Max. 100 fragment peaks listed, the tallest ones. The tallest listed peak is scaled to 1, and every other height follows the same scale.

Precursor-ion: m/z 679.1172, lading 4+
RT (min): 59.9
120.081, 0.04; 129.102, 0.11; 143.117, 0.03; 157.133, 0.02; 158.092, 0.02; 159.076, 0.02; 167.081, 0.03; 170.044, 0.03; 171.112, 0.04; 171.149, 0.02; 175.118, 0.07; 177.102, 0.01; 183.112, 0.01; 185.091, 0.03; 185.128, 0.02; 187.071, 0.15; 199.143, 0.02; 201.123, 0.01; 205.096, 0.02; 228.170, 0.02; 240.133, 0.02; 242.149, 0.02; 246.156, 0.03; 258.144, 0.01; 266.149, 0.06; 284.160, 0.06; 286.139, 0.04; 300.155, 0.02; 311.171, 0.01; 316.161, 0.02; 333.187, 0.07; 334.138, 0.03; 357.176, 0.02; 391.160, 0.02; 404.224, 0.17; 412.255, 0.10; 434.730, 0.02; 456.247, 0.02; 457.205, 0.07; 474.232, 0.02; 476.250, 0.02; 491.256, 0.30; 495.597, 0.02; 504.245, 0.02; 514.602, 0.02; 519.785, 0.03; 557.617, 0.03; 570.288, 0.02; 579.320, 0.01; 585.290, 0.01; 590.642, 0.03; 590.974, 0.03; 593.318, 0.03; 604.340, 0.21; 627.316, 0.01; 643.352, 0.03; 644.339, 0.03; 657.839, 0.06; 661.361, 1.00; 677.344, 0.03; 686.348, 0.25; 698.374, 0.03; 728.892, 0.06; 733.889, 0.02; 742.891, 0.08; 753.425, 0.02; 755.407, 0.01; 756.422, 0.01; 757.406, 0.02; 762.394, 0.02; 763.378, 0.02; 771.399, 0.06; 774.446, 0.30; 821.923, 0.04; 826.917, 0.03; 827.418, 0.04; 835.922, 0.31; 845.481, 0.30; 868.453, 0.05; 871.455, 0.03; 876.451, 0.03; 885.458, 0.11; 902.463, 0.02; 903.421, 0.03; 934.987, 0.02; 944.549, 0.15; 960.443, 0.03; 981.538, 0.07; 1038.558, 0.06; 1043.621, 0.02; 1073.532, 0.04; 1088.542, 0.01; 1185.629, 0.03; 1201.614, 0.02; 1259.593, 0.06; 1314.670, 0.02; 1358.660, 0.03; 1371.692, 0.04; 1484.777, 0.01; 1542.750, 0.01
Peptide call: PSVKPPFDIGFEGIGEVVALGLSASAR (confident, 99%)
PTMs: none | Matched intensity: 86% | Source protein: Prostaglandin reductase 3 (PTGR3, Q8N4Q0) | Position in protein: 88-114 | Observed mass: 2712.440 Da
Assigned peaks:
mz,ion
175.118,y1
246.156,y2
333.187,y3
404.224,y4
491.256,y5
604.340,y6
661.361,y7
774.446,y8
845.481,y9
944.549,y10
1043.621,y11
185.091,b2
284.160,b3
412.255,b4
753.425,b7
868.453,b8
434.730,b8 2+
981.538,b9
1038.558,b10
519.785,b10 2+
1185.629,b11
593.318,b11 2+
1314.670,b12
657.839,b12 2+
1371.692,b13
686.348,b13 2+
1484.777,b14
742.891,b14 2+
771.399,b15 2+
835.922,b16 2+
885.458,b17 2+
934.987,b18 2+
158.092,y1-NH3
316.161,y3-NH3
474.232,y5-NH3
643.352,y7-H2O
644.339,y7-NH3
167.081,b2-H2O
266.149,b3-H2O
677.344,b13-H2O 2+
733.889,b14-H2O 2+
762.394,b15-H2O 2+
826.917,b16-H2O 2+
876.451,b17-H2O 2+
143.117,IG-CO internal
157.133,AL-CO internal
159.076,SA internal
171.112,IG internal
171.149,VV-CO internal
177.102,GF-CO internal
183.112,LS-H2O internal
185.128,AL internal
187.071,EG internal
199.143,VV internal
201.123,LS internal
205.096,GF internal
228.170,VK internal
240.133,GLS-H2O internal
242.149,ALG internal
258.144,GLS internal
286.139,DIG internal
300.155,EGI internal
334.138,GFE internal
357.176,EGIG internal
391.160,GFEG internal
457.205,PPFD internal
570.288,PPFDI internal
627.316,PPFDIG internal
120.081,imm(F)
827.418,b16-H2O 2+ isotope

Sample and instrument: The sample was obtained from Homo sapiens. The method of fragmentation was HCD.